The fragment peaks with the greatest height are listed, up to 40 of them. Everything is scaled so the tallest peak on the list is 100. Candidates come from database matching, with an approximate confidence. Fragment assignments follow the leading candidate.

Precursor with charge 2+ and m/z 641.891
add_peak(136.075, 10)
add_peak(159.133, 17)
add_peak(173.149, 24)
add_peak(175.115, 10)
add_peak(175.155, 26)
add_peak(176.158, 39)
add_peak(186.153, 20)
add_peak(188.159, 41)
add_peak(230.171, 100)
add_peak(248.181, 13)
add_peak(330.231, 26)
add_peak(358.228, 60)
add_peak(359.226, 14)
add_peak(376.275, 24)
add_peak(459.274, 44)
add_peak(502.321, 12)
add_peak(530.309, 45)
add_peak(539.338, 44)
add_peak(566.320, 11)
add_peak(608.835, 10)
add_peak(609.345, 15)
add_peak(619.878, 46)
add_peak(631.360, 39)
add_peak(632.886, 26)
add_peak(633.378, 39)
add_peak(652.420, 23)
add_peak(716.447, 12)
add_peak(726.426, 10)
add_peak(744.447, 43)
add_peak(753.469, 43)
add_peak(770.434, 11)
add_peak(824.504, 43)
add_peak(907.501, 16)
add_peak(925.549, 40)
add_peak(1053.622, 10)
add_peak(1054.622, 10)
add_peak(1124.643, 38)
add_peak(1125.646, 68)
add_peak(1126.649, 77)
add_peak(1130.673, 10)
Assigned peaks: imm Y = 136.075; intact tag = 230.171; a1 = 330.231; b1 = 358.228; y1 = 376.275; b2 = 459.274; a3 = 502.321; b3 = 530.309; y2 = 539.338; b4 = 631.360; precursor-H2O++ = 632.886; precursor-NH3++ = 633.378; y3 = 652.420; a5 = 716.447; b5-H2O = 726.426; b5 = 744.447; y4 = 753.469; y5 = 824.504; b6 = 907.501; y6 = 925.549
First choice: (tmt)-QTATIYK(tmt)
Probability: 99%
Could also be: -
Mods: a TMT 6/10/11-plex tag on the N-terminus and a TMT 6/10/11-plex tag on K7
Calculated monoisotopic mass: 1281.7698 Da
Explained intensity: 58%
Backbone bonds with an ion: 6 of 6
Neutral mass: 1281.767 Da
Order not shown by the fragments: none

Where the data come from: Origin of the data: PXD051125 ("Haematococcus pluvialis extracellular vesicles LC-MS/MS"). Sample details: organism: Haematococcus pluvialis; material: extracellular vesicles from culture medium; treatment: high light (350 µmol/m2/s) and sodium acetate (45 mM) stress; extract: exosome protein extraction kit, tryptic peptides; method: TMT labelling, HPLC fractionation, LC-MS/MS. Digest: trypsin.